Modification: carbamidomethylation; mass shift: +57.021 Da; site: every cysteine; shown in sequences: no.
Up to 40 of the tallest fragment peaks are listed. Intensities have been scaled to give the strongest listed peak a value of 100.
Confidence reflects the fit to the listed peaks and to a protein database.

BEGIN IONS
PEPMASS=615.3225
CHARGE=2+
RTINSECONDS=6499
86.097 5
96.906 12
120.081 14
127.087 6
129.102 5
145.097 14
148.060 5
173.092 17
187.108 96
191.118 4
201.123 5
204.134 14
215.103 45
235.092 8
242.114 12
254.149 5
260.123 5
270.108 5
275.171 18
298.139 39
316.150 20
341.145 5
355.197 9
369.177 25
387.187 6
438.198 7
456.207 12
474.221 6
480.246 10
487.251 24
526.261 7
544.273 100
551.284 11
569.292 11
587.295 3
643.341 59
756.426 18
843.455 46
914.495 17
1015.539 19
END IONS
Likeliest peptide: DVTASLVGPDAGK
Confidence: firm
Not ruled out: none
Molecular formula: C52H88N14O20 | Calculated monoisotopic mass: 1228.6299 Da | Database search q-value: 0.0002 | Precursor neutral mass: 1228.630 Da | Residues the ladder does not order: D1-V2, P9-D10, G12-K13
Fragment matches:
L/I immonium 86.097
y1-H2O 129.102
TA-CO internal 145.097
TA internal 173.092
a2 187.108
VT internal 201.123
y2 204.134
b2 215.103
TAS-H2O internal 242.114
VGP internal 254.149
TAS internal 260.123
GPD internal 270.108
y3 275.171
b3-H2O 298.139
b3 316.150
GPDA internal 341.145
b4-H2O 369.177
b4 387.187
b5-H2O 456.207
b5 474.221
y5 487.251
y6-H2O 526.261
y6 544.273
b6-H2O 569.292
y7 643.341
y8 756.426
y9 843.455
y10 914.495
y11 1015.539

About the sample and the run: This one is from Phormidium sp. OSCR. Recorded for this sample: material: cell pellet; treatment: 13C-bicarbonate (2% 13C); setting: stirred photobioreactor, 16:8 h light:dark. Enzymatic digestion was performed using trypsin. Mass spectrometer: Q Exactive. Fragmentation method: HCD.